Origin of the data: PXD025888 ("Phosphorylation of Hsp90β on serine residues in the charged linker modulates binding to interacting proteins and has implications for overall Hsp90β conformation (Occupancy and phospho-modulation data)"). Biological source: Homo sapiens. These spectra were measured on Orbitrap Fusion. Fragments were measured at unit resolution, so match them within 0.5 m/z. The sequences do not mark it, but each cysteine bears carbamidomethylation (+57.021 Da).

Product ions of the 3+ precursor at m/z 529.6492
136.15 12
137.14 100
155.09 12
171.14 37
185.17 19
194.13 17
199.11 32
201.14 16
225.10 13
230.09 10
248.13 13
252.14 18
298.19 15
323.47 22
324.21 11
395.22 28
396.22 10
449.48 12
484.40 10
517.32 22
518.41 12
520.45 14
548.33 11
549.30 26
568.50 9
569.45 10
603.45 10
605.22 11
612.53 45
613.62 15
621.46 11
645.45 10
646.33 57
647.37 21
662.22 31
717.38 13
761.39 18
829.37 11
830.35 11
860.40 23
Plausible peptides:
- K[+8.0142]QLAVAEGK[+8.0142]PPEAPK[+8.0142], probability 99%
Mods: a heavy SILAC label on K1, a heavy SILAC label on K9 and a heavy SILAC label on K15; Molecular formula: C52[13C]18H119N13[15N]6O21; Monoisotopic mass: 1585.9254 Da; Cleavages seen: 9 of 14; Taxon: Homo sapiens; Neutral mass: 1585.926 Da
Matched peaks:
y1-H2O 137.14
y1 155.09
b4++ 225.10
b2-NH3 248.13
y2 252.14
y10++ 520.45
b5 548.33
y5 549.30
b11++ 568.50
y12++ 605.22
y6 646.33
y6 isotope 647.37
y13++ 662.22